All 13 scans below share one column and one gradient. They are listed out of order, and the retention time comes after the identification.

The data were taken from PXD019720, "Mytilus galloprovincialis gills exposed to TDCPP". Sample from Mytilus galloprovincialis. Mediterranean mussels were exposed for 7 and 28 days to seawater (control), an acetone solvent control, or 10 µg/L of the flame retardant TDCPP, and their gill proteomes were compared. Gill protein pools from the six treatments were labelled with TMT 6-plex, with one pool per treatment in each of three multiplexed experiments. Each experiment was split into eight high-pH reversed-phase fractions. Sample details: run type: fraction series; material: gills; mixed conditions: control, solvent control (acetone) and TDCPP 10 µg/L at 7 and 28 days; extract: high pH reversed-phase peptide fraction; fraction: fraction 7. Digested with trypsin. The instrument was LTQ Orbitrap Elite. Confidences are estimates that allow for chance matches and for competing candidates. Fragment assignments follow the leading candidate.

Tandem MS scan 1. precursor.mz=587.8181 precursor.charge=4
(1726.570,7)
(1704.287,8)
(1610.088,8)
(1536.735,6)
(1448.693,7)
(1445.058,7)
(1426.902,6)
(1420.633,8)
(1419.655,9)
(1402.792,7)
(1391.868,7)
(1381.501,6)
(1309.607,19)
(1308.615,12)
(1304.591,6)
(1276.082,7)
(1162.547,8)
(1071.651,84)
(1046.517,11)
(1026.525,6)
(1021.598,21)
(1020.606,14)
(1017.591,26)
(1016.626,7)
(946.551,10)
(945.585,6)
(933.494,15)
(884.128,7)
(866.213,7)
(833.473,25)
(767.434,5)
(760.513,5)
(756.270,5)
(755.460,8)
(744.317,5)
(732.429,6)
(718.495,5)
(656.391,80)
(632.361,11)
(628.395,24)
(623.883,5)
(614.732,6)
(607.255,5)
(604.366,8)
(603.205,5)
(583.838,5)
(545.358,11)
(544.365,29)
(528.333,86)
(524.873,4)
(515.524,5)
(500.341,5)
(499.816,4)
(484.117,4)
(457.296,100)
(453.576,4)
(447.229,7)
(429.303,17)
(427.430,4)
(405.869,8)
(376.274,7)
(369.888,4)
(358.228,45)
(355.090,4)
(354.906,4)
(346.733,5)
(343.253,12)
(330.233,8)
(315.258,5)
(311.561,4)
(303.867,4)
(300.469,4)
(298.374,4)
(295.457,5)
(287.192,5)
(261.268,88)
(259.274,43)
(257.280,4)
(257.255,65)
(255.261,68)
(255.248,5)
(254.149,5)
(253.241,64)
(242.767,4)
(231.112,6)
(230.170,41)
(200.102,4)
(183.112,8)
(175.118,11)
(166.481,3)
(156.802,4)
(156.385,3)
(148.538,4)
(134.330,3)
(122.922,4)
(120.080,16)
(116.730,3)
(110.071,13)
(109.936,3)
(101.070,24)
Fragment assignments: 175.118: y1, 447.229: y4, 287.192: b1, 358.228: b2, 457.296: b3, 528.333: b4, 656.391: b5, 755.460: b6, 330.233: a2, 429.303: a3, 500.341: a4, 628.395: a5, 101.070: Imm-Q, 110.071: Imm-H, 120.080: Imm-F, 230.170: tag ion
Possible peptides: {"(+229.16)-GAVAQVQFDDFHK(+229.16)NSAR": 0.99}
tR = 93.2 min

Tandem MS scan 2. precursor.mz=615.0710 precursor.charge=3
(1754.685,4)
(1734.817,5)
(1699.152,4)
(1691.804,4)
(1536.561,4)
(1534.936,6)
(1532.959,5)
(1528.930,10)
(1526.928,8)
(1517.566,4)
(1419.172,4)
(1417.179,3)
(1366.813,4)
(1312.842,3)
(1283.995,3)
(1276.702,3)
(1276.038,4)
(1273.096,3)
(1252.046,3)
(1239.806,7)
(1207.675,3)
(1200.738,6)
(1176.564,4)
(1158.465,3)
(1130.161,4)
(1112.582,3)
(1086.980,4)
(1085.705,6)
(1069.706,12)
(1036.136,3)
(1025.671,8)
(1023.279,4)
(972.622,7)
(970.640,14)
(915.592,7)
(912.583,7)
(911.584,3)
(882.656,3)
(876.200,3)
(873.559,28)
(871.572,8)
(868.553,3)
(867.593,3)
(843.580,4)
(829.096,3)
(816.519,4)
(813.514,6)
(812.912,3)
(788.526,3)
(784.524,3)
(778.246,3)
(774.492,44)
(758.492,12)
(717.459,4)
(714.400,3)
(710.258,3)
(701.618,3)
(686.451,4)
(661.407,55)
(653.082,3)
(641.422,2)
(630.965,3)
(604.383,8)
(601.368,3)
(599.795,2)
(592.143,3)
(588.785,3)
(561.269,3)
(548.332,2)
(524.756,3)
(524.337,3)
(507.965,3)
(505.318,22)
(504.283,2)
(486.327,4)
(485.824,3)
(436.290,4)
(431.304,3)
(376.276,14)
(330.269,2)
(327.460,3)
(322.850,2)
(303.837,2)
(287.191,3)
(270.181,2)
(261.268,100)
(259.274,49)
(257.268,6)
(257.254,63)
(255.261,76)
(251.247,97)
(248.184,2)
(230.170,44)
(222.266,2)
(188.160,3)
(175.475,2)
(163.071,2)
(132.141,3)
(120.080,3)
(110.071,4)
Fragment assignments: 376.276: y1, 505.318: y2, 604.383: y3, 661.407: y4, 774.492: y5, 873.559: y6, 972.622: y7, 1085.705: y8, 287.191: b1, 758.492: b3, 871.572: b4, 436.290: b4++, 970.640: b5, 485.824: b5++, 1069.706: b6, 1239.806: b8, 843.580: a4, 270.181: int(VLG), 230.170: tag ion
Possible peptides: {"(+229.16)-GK(+229.16)NIVVLGVEK(+229.16)": 0.99}
tR = 113.8 min

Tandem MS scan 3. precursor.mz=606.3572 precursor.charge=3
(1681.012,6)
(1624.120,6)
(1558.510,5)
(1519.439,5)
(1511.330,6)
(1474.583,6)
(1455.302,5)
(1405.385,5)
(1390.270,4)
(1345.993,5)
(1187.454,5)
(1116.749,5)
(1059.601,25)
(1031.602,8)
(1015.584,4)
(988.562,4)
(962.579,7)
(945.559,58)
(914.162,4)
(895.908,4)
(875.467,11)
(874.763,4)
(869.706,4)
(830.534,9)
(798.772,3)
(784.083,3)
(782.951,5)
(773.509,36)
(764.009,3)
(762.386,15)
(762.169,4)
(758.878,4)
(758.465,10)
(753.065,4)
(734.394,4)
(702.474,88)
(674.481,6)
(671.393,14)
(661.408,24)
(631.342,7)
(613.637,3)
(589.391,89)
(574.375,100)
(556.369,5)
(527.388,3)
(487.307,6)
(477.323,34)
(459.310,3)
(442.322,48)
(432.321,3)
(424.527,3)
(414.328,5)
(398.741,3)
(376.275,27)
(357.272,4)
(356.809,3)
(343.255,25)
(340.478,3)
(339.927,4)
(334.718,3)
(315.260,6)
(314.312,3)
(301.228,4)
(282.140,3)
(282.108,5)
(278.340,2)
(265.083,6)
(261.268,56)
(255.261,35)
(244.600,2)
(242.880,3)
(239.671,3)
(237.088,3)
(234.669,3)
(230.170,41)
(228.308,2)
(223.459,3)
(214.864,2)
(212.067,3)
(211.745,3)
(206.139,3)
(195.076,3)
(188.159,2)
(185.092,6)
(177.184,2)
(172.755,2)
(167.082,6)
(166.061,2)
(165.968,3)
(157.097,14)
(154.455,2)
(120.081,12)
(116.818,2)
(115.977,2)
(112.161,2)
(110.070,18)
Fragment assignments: 376.275: y1, 477.323: y2, 574.375: y3, 661.408: y4, 758.465: y5, 343.255: b1, 442.322: b2, 589.391: b3, 702.474: b4, 773.509: b5, 830.534: b6, 945.559: b7, 1059.601: b8, 459.310: y2-H2O, 556.369: y3-H2O, 315.260: a1, 414.328: a2, 674.481: a4, 1031.602: a8, 157.097: int(PS-CO), 167.082: int(PS-H2O), 185.092: int(PS), 120.081: Imm-F, 230.170: tag ion
Possible peptides: {"(+229.16)-LVFLAGDNPSPTK(+229.16)": 0.99}
tR = 149.5 min

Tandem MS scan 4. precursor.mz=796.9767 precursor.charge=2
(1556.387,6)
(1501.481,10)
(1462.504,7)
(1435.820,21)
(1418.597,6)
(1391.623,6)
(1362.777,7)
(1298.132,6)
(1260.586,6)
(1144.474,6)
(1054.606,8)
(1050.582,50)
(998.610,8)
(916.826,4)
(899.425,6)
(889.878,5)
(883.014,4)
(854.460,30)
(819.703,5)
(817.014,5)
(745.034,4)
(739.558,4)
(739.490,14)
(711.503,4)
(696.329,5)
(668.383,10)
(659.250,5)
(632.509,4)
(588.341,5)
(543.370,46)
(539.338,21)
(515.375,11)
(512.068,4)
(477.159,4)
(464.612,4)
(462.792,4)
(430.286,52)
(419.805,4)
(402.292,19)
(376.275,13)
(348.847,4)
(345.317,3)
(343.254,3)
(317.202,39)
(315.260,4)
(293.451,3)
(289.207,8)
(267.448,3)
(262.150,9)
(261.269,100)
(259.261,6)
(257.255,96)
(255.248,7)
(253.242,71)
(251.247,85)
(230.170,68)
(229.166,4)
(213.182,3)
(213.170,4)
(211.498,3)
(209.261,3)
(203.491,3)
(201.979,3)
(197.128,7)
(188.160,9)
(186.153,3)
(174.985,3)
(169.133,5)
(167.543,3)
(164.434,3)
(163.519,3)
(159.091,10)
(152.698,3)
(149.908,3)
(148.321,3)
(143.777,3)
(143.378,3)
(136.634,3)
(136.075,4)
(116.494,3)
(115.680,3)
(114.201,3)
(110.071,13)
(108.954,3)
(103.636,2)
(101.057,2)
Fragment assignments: 376.275: y1, 539.338: y2, 668.383: y3, 854.460: y4, 1050.582: y6, 317.202: b1, 430.286: b2, 543.370: b3, 739.490: b5, 1054.606: b7, 289.207: a1, 402.292: a2, 515.375: a3, 136.075: Imm-Y, 159.091: Imm-W, 230.170: tag ion
Possible peptides: {"(+229.16)-SLLPVWEYK(+229.16)": 0.99}
tR = 168.9 min

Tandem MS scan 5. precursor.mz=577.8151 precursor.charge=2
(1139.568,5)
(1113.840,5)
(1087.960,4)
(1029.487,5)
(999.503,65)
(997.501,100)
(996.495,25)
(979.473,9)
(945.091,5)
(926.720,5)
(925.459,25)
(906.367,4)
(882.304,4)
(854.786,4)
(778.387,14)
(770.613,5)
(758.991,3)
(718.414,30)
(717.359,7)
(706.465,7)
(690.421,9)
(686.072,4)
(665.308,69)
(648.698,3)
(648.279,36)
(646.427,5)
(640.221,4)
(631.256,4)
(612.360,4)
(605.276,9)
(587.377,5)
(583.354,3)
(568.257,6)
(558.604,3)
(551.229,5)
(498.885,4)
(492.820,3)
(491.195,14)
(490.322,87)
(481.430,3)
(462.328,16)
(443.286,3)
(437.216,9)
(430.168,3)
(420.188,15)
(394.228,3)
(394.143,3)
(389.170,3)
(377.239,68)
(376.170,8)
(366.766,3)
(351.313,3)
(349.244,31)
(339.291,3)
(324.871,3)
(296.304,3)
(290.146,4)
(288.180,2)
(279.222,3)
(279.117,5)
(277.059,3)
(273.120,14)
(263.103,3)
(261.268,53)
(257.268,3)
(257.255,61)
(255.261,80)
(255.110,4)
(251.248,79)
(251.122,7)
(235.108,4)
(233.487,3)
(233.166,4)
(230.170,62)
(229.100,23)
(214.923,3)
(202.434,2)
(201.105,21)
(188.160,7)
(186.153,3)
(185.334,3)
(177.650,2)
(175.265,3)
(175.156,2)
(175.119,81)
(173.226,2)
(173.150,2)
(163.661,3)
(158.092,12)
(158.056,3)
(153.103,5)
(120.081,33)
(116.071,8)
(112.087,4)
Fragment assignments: 175.119: y1, 290.146: y2, 437.216: y3, 568.257: y4, 665.308: y5, 778.387: y6, 377.239: b1, 490.322: b2, 587.377: b3, 718.414: b4, 158.092: y1-NH3, 273.120: y2-NH3, 420.188: y3-NH3, 551.229: y4-NH3, 648.279: y5-NH3, 349.244: a1, 462.328: a2, 690.421: a4, 376.170: int(PMF), 394.143: int(MFD), 491.195: int(PMFD), 112.087: Imm-R-NH3, 120.081: Imm-F, 230.170: tag ion
Possible peptides: {"(+229.16)-FIPMFDR": 0.99}
tR = 155.0 min

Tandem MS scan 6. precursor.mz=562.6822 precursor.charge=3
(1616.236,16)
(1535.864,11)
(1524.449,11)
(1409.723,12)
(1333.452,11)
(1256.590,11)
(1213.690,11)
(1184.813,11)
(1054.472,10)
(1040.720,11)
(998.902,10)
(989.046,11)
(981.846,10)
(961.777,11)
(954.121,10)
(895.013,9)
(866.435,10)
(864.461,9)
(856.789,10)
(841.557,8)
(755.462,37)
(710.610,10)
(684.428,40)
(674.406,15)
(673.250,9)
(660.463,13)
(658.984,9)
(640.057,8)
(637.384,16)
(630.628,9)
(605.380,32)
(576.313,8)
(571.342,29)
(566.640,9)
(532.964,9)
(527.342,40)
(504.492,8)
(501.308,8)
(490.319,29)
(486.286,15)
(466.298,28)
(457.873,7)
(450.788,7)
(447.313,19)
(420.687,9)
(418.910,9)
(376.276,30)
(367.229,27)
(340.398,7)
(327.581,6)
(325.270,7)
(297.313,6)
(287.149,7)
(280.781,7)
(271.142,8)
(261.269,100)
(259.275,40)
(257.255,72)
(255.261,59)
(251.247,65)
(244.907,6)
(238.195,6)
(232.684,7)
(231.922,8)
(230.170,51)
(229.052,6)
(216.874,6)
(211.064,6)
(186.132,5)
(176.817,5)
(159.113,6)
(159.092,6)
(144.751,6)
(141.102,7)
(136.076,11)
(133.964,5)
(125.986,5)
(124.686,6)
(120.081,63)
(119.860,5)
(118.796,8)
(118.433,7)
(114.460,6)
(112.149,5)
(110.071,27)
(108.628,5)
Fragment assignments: 376.276: y1, 447.313: y2, 605.380: y4, 466.298: y7++, 571.342: b4, 684.428: b5, 755.462: b6, 230.170: tag ion
Possible peptides: {"(+229.16)-AAQALAVNISAAK(+229.16)": 0.99}
tR = 123.4 min

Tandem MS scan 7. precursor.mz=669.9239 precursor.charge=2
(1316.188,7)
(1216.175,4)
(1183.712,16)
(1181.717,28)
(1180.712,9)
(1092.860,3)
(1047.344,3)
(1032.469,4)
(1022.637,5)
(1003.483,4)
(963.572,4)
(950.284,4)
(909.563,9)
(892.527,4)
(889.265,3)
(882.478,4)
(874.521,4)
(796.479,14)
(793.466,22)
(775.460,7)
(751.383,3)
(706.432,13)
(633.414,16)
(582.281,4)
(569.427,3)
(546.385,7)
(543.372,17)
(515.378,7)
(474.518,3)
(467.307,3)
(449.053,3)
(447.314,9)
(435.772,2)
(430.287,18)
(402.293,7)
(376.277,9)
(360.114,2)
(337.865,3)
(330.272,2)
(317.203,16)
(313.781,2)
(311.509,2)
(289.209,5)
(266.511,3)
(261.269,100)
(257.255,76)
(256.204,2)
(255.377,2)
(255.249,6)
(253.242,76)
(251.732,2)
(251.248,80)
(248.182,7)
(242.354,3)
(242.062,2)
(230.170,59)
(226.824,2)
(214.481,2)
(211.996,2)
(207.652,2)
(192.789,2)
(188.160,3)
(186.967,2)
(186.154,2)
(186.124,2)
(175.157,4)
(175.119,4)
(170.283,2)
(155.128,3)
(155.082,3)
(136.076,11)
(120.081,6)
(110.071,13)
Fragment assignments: 376.277: y1, 447.314: y2, 796.479: y5, 909.563: y6, 317.203: b1, 430.287: b2, 543.372: b3, 963.572: b7, 874.521: b6-H2O, 289.209: a1, 402.293: a2, 515.378: a3, 120.081: Imm-F, 230.170: tag ion
Possible peptides: {"(+229.16)-SLLTTFAK(+229.16)": 0.90}
tR = 124.0 min

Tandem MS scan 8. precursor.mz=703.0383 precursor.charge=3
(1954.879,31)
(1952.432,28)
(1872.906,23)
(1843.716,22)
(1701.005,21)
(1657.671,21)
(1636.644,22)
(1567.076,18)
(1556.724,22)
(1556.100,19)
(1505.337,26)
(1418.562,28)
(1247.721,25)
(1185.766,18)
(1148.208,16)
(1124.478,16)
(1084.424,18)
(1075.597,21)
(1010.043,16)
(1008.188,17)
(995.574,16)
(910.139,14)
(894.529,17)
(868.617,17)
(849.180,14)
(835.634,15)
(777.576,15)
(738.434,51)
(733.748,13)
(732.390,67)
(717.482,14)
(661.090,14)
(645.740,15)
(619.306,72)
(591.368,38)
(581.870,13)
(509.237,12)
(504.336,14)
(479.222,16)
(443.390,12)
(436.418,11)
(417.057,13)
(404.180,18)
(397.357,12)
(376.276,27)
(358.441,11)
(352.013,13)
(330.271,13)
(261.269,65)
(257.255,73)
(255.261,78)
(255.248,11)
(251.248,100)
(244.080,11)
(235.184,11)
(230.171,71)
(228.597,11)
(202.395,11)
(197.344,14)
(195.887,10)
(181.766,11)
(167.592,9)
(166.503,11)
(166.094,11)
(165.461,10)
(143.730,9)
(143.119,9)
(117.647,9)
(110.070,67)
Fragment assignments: 376.276: y1, 504.336: y2, 591.368: y3, 738.434: y4, 894.529: y6, 995.574: y7, 619.306: b3, 732.390: b4, 110.070: Imm-H, 230.171: tag ion
Possible peptides: {"(+229.16)-QTC(+57.02)IHGDATGVFSQK(+229.16)": 0.99}
tR = 89.2 min

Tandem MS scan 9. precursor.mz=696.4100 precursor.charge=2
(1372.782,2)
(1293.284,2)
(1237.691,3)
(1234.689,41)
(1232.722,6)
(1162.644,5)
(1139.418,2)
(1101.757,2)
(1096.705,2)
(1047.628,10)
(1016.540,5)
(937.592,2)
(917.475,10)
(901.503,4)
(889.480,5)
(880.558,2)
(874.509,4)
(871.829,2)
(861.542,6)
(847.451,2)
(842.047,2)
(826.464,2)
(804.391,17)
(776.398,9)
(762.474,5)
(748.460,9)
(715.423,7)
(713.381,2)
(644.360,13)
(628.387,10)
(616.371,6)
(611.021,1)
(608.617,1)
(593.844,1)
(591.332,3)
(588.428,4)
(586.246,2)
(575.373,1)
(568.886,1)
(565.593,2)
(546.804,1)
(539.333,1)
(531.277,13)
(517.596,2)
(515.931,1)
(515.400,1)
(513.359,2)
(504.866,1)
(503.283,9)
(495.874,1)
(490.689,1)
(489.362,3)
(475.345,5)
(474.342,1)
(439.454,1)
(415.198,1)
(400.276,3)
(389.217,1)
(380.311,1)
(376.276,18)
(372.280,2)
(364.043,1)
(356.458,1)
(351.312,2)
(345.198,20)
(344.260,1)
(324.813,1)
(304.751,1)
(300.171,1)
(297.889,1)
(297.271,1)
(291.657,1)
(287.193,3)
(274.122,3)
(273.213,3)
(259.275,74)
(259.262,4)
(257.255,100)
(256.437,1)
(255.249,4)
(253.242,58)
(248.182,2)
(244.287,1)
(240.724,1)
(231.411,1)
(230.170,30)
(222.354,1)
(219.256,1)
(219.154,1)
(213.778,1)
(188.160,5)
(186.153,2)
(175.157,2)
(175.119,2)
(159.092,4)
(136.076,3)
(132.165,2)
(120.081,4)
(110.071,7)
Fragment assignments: 376.276: y1, 475.345: y2, 588.428: y3, 748.460: y4, 861.542: y5, 1047.628: y6, 345.198: b1, 531.277: b2, 644.360: b3, 804.391: b4, 917.475: b5, 1016.540: b6, 503.283: a2, 616.371: a3, 776.398: a4, 889.480: a5, 159.092: Imm-W, 230.170: tag ion
Possible peptides: {"(+229.16)-DWLC(+57.02)LVK(+229.16)": 0.99}
tR = 168.5 min

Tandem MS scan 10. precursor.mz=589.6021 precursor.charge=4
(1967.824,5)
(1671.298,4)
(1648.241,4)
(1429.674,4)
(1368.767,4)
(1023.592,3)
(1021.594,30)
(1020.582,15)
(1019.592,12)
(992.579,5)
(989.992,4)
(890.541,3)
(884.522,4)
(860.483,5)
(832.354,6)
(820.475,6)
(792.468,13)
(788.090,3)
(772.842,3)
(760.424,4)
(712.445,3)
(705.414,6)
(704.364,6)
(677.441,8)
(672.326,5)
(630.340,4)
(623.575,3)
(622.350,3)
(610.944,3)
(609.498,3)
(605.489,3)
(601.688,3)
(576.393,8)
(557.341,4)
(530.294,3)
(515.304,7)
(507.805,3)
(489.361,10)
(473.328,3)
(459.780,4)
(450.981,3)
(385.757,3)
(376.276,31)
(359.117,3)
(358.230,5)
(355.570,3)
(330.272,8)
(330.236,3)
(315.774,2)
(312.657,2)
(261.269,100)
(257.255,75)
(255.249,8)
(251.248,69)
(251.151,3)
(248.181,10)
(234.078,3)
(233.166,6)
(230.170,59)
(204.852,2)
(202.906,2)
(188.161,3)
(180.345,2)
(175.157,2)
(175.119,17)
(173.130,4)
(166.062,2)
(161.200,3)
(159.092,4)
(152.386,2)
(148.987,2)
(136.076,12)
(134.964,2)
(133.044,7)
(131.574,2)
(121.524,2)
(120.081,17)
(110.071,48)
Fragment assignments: 376.276: y1, 489.361: y2, 576.393: y3, 677.441: y4, 792.468: y5, 992.579: y7, 507.805: b5++, 557.341: b6++, 110.071: Imm-H, 230.170: tag ion
Possible peptides: {"(+229.16)-ESK(+229.16)NPVHLTVDTSLK(+229.16)": 0.99}
tR = 100.0 min

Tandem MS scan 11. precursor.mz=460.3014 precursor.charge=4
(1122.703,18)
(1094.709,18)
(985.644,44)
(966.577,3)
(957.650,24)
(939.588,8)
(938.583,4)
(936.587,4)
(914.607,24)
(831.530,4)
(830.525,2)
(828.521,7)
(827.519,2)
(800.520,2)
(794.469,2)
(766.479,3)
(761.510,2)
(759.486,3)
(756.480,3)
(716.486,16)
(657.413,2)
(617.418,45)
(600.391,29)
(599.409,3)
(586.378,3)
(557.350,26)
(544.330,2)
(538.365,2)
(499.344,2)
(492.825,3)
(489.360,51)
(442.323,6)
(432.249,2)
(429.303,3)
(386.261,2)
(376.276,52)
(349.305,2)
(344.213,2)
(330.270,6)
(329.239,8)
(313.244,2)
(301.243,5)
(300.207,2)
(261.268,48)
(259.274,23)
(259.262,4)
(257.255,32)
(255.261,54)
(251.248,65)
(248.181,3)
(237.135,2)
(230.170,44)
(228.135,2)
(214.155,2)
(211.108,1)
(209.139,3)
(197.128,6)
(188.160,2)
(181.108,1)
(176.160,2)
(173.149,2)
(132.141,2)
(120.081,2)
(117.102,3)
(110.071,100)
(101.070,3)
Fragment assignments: 376.276: y1, 489.360: y2, 617.418: y3, 716.486: y4, 329.239: b1, 442.323: b2, 557.350: b3, 914.607: b4, 985.644: b5, 1122.703: b6, 599.409: y3-H2O, 600.391: y3-NH3, 301.243: a1, 957.650: a5, 1094.709: a6, 209.139: int(HV-CO), 228.135: int(VQ), 237.135: int(HV), 429.303: int(K(+229.16)A), 544.330: int(DK(+229.16)A), 586.378: int(LDK(+229.16)), 657.413: int(LDK(+229.16)A), 101.070: Imm-Q, 110.071: Imm-H, 230.170: tag ion
Possible peptides: {"(+229.16)-VLDK(+229.16)AHVQLK(+229.16)": 0.99}
tR = 95.5 min

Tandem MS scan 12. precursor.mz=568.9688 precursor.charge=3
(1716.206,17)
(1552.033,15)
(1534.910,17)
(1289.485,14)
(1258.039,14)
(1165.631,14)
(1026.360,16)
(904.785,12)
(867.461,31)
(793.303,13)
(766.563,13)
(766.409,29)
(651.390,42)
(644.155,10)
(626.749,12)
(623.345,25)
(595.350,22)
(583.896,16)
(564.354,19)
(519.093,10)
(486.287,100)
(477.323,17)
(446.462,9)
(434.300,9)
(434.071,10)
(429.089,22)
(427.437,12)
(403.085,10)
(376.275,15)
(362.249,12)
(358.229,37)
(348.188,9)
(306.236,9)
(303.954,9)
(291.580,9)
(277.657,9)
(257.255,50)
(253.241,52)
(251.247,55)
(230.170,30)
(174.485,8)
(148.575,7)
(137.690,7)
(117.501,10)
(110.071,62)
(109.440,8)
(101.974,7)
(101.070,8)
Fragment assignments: 376.275: y1, 477.323: y2, 564.354: y3, 651.390: y4, 766.409: y5, 867.461: y6, 358.229: b1, 486.287: b2, 623.345: b3, 595.350: a3, 101.070: Imm-Q, 110.071: Imm-H, 230.170: tag ion
Possible peptides: {"(+229.16)-QQHSQTDSSTK(+229.16)": 0.99}
tR = 17.9 min

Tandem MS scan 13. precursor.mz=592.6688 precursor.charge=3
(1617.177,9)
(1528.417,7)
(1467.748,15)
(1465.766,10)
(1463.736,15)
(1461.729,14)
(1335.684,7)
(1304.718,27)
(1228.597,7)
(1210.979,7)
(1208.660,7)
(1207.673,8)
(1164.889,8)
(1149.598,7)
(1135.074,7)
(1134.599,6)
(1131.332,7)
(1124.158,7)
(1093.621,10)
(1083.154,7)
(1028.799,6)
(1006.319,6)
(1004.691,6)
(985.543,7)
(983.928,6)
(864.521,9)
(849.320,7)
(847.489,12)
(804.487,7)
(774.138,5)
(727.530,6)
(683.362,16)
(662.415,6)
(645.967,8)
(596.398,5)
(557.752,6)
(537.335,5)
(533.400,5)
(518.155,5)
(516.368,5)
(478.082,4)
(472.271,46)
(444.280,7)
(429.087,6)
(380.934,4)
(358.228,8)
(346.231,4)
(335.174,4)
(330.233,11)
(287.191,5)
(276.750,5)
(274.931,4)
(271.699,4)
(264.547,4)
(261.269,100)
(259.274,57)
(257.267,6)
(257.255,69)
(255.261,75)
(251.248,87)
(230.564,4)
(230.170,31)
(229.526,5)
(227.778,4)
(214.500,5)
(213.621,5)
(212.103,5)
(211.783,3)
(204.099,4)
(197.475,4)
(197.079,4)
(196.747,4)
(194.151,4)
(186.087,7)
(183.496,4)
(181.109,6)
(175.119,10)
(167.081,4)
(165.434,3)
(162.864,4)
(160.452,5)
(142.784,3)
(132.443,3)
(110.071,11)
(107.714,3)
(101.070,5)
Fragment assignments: 175.119: y1, 864.521: y5, 1093.621: y7, 1207.673: y8, 1304.718: y9, 287.191: b1, 358.228: b2, 472.271: b3, 683.362: b5, 662.415: y3-NH3, 847.489: y5-NH3, 330.233: a2, 444.280: a3, 101.070: Imm-Q, 230.170: tag ion
Possible peptides: {"(+229.16)-GANPNTQGQFK(+229.16)R": 0.99}
tR = 45.8 min